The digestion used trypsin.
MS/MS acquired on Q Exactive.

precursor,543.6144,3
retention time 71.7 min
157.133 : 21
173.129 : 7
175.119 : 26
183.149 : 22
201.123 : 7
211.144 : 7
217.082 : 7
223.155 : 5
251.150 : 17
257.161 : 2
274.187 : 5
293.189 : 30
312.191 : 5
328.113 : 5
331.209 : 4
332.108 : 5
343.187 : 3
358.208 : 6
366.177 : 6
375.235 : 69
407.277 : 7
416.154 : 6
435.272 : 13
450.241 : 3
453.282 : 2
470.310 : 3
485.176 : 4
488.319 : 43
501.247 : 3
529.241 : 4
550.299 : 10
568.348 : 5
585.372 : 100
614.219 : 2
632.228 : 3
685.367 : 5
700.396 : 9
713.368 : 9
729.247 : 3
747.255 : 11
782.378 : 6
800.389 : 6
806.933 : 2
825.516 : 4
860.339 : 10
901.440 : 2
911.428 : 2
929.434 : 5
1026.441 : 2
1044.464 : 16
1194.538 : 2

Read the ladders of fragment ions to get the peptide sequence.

With m/z 543.6144 and charge 3+, the precursor has a neutral mass of 1627.821 Da.

y series, read from the C-terminus, starting from water plus a proton (19.018):
y1 175.119: +156.101 = R
y2 274.187: +99.068 = V
y3 375.235: +101.048 = T
y4 488.319: +113.084 = L/I
y5 585.372: +97.053 = P
y6 700.396: +115.024 = D
MH+ - last y ion: 928.43 = an unread stretch

b ladder as read from the N-terminus, with a proton (1.007) as the base:
b(n) 435.272: +434.265 = an unread stretch
b(n) 550.299: +115.027 = possibly D
b(n) 713.368: +163.069 = Y
b(n) 800.389: +87.021 = S
b(n) 929.434: +129.045 = E
b(n) 1044.464: +115.030 = D

Together the steps give <434.265><115.027>YSEDPLTVR, with each open stretch written as its mass. Each L may be isoleucine.

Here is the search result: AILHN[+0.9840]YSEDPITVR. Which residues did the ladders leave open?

434.265 = AILH (calculated 434.264)
115.027 = N[+0.9840] (calculated 115.027)
Peptide mass: 1627.821 Da (calculated).

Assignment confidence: 98%
Peaks accounted for: y1+ = 175.119, y2+ = 274.187, y3+ = 375.235, y4+ = 488.319, y5+ = 585.372, y5++ = 293.189, y6+ = 700.396, b4+ = 435.272, b5+ = 550.299, b6+ = 713.368, b7+ = 800.389, b8+ = 929.434, b9+ = 1044.464, y2-NH3+ = 257.161, y3-NH3+ = 358.208, y4-H2O+ = 470.310, y5-NH3+ = 568.348, b7-H2O+ = 782.378, b8-H2O+ = 911.428, a2+ = 157.133, a4+ = 407.277, a6+ = 685.367, a8+ = 901.440, internal TV-CO = 173.129, internal PI-CO = 183.149, internal TV = 201.123, internal PI = 211.144, internal SE = 217.082, internal LH-CO = 223.155, internal LH = 251.150, internal PIT = 312.191, internal SED = 332.108, internal LHN[+0.9840] = 366.177, internal HN[+0.9840]Y = 416.154, internal LHN[+0.9840]Y = 529.241